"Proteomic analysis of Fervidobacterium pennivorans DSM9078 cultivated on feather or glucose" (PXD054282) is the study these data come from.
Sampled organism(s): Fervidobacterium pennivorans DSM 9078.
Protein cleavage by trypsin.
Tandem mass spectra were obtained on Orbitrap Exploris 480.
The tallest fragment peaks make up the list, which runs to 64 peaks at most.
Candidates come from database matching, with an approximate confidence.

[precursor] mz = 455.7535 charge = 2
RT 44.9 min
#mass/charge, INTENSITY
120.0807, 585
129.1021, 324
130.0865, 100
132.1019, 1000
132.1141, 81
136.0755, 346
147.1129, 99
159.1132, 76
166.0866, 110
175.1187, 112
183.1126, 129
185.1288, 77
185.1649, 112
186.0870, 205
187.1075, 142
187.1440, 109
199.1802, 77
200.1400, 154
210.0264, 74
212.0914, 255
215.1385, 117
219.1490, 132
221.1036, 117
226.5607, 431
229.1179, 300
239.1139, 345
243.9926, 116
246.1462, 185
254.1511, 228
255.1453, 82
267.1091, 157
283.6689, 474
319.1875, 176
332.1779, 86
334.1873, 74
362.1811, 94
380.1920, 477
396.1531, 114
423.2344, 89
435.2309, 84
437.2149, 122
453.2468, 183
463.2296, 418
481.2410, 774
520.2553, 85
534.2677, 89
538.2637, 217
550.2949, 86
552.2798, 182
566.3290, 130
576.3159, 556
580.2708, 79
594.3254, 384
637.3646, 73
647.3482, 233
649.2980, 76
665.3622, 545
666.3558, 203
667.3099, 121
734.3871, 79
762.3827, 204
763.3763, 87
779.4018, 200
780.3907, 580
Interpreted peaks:
132.1019 y1+ +L
246.1462 y2+ +N
380.1920 b3+ +LEH
481.2410 b4+ +T
594.3254 b5+ +I
665.3622 b6+ +A
779.4018 b7+ +N
229.1179 y2-NH3+
780.3907 y7-NH3+
362.1811 b3-H2O+
463.2296 b4-H2O+
576.3159 b5-H2O+
647.3482 b6-H2O+
762.3827 b7-NH3+
215.1385 a2+
453.2468 a4+
566.3290 a5+
637.3646 a6+
185.1288 int. IA
186.0870 int. AN
221.1036 int. HT-H2O
239.1139 int. HT
267.1091 int. EH
423.2344 int. HTIA
Candidate sequences:
1. LEHTIANL	almost certain
Modified residues: none
Monoisotopic mass: 909.4920 Da
Precursor mass error: +0.5 ppm
Intensity explained: 54%
Cleavages seen: 5 of 7
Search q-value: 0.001
Observed mass: 909.492 Da
Specificity: one end was not made by the enzyme
Residues the ladder does not order: L1-H3